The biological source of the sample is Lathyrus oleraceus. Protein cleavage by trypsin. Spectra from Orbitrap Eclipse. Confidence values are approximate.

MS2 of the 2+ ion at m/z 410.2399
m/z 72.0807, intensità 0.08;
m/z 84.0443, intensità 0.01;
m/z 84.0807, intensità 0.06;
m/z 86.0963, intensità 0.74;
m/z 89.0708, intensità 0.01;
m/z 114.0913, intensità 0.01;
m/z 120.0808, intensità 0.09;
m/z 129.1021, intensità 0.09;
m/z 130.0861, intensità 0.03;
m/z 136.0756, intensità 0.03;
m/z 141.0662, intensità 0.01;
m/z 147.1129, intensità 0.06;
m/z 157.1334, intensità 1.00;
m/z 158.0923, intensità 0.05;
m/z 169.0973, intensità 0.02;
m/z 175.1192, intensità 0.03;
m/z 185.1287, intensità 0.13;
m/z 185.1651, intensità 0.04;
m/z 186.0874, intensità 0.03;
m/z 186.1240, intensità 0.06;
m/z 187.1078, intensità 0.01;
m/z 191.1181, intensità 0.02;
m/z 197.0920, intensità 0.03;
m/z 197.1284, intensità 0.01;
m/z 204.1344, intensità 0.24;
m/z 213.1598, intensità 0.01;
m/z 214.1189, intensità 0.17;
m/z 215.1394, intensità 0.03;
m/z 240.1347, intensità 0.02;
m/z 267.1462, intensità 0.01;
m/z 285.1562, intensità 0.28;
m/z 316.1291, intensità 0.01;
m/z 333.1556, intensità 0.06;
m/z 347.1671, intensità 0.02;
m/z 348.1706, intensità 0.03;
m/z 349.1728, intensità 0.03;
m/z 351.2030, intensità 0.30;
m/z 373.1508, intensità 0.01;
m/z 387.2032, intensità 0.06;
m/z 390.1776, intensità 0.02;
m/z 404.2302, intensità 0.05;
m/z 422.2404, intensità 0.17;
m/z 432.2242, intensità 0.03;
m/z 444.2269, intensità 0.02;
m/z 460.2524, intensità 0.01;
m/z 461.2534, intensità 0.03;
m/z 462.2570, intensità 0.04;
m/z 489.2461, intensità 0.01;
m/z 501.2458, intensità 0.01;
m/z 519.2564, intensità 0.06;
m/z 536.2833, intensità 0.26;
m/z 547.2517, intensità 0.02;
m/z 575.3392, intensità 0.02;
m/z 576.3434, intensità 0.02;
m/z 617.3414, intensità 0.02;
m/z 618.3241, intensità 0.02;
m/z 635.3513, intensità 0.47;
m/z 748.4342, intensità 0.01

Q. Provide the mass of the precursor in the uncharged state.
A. Multiplying (m/z − 1.00728) by 2 gives a neutral mass of 818.465 Da.

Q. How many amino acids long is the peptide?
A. Residues: 8.

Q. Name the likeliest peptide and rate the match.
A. AIVNAFGK
Certainty: 99%

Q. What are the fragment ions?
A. y1 (147.1129), y2 (204.1344), y3 (351.2030), y4 (422.2404), y5 (536.2833), y6 (635.3513), y7 (748.4342), b2 (185.1287), y1-H2O (129.1021), y1-NH3 (130.0861), y2-H2O (186.1240), y2-NH3 (187.1078), y4-H2O (404.2302), y5-NH3 (519.2564), y6-NH3 (618.3241), a2 (157.1334), int(NA-CO) (158.0923), int(IV-CO) (185.1651), int(NA) (186.0874), int(IV) (213.1598), int(VN) (214.1189), int(VNA) (285.1562), int(NAF) (333.1556), int(NAFG) (390.1776), int(VNAF) (432.2242), imm. V (72.0807), imm. K-NH3 (84.0807), imm. L/I (86.0963), imm. F (120.0808)

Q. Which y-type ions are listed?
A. y1, y2, y3, y4, y5, y6 and y7.